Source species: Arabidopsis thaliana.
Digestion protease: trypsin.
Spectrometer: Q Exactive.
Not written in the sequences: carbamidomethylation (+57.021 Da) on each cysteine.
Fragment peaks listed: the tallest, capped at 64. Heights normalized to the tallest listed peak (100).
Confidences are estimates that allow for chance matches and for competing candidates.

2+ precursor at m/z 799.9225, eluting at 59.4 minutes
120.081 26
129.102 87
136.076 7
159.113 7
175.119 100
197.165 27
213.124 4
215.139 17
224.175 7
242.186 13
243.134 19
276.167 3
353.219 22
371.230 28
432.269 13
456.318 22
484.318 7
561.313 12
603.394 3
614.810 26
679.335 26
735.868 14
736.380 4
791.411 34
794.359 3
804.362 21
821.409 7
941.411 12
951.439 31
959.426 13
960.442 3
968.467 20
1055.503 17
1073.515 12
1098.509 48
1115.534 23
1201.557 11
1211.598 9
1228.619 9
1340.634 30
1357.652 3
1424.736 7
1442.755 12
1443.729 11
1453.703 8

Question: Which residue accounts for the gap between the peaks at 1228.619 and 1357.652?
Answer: The distance between the peaks is 129.033, which fits the residue mass of glutamate (E), 129.043.

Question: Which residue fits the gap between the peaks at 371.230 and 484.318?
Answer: The gap equals 113.088 and corresponds to leucine or isoleucine (L/I), which has a residue mass of 113.084.

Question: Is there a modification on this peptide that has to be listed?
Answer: Nope.

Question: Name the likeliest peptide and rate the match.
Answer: KLEIFFMEETRR (0.99)

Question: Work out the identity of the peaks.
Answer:
* 175.12 = y1
* 1098.51 = y8-17
* 791.41 = parent-17^2
* 951.44 = y7-17
* 1340.63 = y10-17
* 371.23 = b3
* 614.81 = y9^2
* 679.34 = y10^2
* 120.08 = Imm-F
* 1115.53 = y8
* 456.32 = a4
* 353.22 = b3-18
* 804.36 = y6-17
* 968.47 = y7
* 243.13 = internal-LE
* 215.14 = internal-LE-28
* 735.87 = y11^2
* 242.19 = b2
* 432.27 = y3
* 561.31 = y4
* 1211.60 = y9-17
* 1228.62 = y9
* 1453.70 = y11-17
* 224.18 = b2-18
* 821.41 = y6
* 484.32 = b4
* 1424.74 = b11
* 1357.65 = y10

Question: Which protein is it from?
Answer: Vacuolar protein sorting-associated protein 35A (VPS35A, Q7X659), residues 73 to 84 (not unique: other genes encoding it, 4).

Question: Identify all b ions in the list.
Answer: b2, b3, b4 and b11.